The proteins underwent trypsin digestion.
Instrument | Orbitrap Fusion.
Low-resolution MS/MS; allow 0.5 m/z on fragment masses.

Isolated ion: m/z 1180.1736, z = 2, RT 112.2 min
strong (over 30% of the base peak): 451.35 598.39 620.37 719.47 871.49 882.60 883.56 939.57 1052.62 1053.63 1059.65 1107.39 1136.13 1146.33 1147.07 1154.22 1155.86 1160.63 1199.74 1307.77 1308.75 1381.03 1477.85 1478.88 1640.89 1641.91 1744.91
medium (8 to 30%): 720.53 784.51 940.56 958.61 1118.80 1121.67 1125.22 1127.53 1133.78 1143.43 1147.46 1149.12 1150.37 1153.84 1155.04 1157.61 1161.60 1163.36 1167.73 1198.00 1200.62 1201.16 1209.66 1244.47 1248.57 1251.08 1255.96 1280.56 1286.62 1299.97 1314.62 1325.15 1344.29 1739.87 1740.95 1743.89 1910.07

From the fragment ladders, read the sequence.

The neutral mass is 2358.333 Da for the 2+ precursor at m/z 1180.1736.

y series (read from the C-terminus; start 19.018, water plus a proton):
y1 451.35: +432.33 = K(+304.21)
y2 598.39: +147.04 = F
y 784.51: +186.12 = a gap (could be W, or A + D, or E + G, or S + V, in either order)
y 871.49: +86.98 = S
y 958.61: +87.12 = S
y 1059.65: +101.04 = T
y 1160.63: +100.98 = T
y 1307.77: +147.14 = F
y 1477.85: +170.08 = a gap (could be A + V, or G + L/I, in either order)
y 1640.89: +163.04 = Y
y 1739.87: +98.98 = V
End of the y ladder to MH+: 619.47 = a gap (could be E + W, after taking off the terminal +304.21, in either order)

b series, read from the N-terminus, starting from a proton (1.007):
b 620.37: +619.36 = a gap (could be E + W, after taking off the terminal +304.21, in either order)
b 719.47: +99.10 = V
b 882.60: +163.13 = Y
b 939.57: +56.97 = G
b 1052.62: +113.05 = L/I
b 1199.74: +147.12 = F

Partial sequence: [619.36]VYGLFTTSS[186.12]FK[+304.2071]. Read L as L or I.

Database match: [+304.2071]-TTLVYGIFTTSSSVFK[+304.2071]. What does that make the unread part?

- [+304.2071]-TTL: calculated 619.387, observed 619.36
- SV: calculated 186.100, observed 186.12
The whole peptide comes to 2358.333 Da, against 2358.333 measured.

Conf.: near certain
Ions assigned:
mz,ion
451.35,y1
598.39,y2
620.37,b3
719.47,b4
720.53,b4 isotope
784.51,y4
871.49,y5
882.60,b5
883.56,b5 isotope
939.57,b6
958.61,y6
1052.62,b7
1053.63,b7 isotope
1059.65,y7
1160.63,y8
1161.60,y8 isotope
1199.74,b8
1200.62,b8 isotope
1307.77,y9
1308.75,y9 isotope
1477.85,y11
1478.88,y11 isotope
1640.89,y12
1641.91,y12 isotope
1739.87,y13
1740.95,y13 isotope
1743.89,b14-H2O